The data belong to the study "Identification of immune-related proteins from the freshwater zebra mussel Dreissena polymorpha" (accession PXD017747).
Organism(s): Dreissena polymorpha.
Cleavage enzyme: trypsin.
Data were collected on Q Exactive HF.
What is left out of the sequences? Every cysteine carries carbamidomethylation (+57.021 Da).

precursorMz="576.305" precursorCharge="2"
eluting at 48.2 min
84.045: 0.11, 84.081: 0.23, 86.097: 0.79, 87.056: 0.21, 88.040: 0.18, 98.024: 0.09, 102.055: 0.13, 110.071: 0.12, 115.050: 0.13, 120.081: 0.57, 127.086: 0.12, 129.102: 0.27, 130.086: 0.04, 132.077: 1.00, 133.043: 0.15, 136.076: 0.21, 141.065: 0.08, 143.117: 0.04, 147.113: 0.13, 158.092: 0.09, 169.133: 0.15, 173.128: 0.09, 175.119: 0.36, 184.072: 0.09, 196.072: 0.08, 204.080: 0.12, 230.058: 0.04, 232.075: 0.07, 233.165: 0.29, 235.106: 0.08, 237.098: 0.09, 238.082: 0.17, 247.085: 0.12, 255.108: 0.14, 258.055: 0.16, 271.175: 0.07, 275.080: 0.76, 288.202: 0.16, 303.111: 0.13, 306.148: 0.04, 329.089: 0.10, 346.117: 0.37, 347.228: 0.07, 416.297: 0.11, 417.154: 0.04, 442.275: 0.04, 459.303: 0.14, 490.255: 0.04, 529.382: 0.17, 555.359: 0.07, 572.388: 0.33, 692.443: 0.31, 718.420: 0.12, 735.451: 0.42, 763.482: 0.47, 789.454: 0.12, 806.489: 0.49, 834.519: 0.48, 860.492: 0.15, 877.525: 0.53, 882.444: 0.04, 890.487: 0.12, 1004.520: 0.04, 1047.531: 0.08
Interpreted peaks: [(86.097, "imm(L/I)"), (87.056, "a1"), (133.043, "imm(C(cam))"), (136.076, "imm(Y)"), (158.092, "y1-17"), (175.119, "y1"), (204.080, "int(CA-28)"), (232.075, "int(CA)"), (235.106, "int(AY)"), (247.085, "a2"), (258.055, "b2-17"), (271.175, "y2-17"), (275.080, "b2"), (288.202, "y2"), (303.111, "int(CAA)"), (329.089, "b3-17"), (346.117, "b3"), (417.154, "b4"), (442.275, "y3-17"), (459.303, "y3"), (555.359, "y4-17"), (572.388, "y4"), (718.420, "y5-17"), (735.451, "y5"), (789.454, "y6-17"), (806.489, "y6"), (860.492, "y7-17"), (877.525, "y7")]
Best match: NCAAYLK(+43.01)LR, fairly confident, 90%
Molecular formula: C49H82N16O14S
Theoretical neutral mass: 1150.5917 Da
Bond coverage: 7 of 8
Species: Dreissena polymorpha
Neutral mass: 1150.595 Da
Order not shown by the fragments: N1-C2